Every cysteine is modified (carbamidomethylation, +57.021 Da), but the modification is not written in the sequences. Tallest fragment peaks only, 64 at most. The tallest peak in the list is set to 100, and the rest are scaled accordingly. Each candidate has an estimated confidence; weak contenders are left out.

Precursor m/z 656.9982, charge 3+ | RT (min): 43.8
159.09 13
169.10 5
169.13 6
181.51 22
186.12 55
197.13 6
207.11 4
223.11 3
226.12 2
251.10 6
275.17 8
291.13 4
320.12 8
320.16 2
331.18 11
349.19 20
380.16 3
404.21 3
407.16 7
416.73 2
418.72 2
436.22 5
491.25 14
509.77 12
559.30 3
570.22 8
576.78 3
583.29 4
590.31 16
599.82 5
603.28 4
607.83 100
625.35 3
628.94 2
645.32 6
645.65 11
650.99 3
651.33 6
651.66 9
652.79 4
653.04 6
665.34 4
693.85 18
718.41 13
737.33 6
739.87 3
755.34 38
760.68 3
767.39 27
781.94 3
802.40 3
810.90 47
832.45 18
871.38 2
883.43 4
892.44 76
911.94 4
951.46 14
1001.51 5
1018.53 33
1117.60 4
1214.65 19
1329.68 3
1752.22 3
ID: GKYSFGDPVWNKVSEGAK
Posterior probability: 99%
Could also be: none in contention
Chemical formula: C90H133N23O27; Calculated mass: 1967.9741 Da; Precursor mass error: -0.7 ppm; Backbone bonds with an ion: 15 of 17; Organism: Chlamydomonas reinhardtii; Order taken from the database: G1-K2, G16-A17
Annotated peaks:
* 159.09 = Imm-W
* 169.10 = b2-NH3
* 169.13 = int(PV-CO)
* 186.12 = b2
* 197.13 = int(PV)
* 223.11 = int(YS-CO)
* 251.10 = int(YS)
* 275.17 = y3
* 320.12 = int(FGD)
* 331.18 = b3-H2O
* 349.19 = b3
* 404.21 = y4
* 407.16 = int(SFGD)
* 416.73 = y8^2
* 436.22 = b4
* 491.25 = y5
* 509.77 = y9^2
* 559.30 = y10^2
* 583.29 = b5
* 590.31 = y6
* 607.83 = y11^2
* 625.35 = int(PVWNK)
* 650.99 = precursor-H2O^3
* 651.33 = precursor-H2O^3 13C
* 651.66 = precursor-H2O^3 13C2
* 665.34 = y12^2
* 693.85 = y13^2
* 718.41 = y7
* 737.33 = b7-H2O
* 739.87 = b13^2
* 755.34 = b7
* 767.39 = y14^2
* 810.90 = y15^2
* 832.45 = y8
* 883.43 = y16-H2O^2
* 892.44 = y16^2
* 911.94 = b17^2
* 951.46 = b9
* 1001.51 = y9-NH3
* 1018.53 = y9
* 1117.60 = y10
* 1214.65 = y11
* 1329.68 = y12

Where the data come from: Sample source (organism): Chlamydomonas reinhardtii. The sample: strain: CC-4422 (dhc1b-3, mt+); genotype: dhc1b-3 temperature-sensitive dynein-2 heavy chain mutant; material: cilia; treatment: 34 °C for 10 hours, in situ DSSO cross-linking; medium: Tris-acetate-phosphate (TAP); extract: DSSO cross-linked peptides, size exclusion chromatography fraction; fraction: SEC B12. Digested with trypsin. The data come from Orbitrap Eclipse.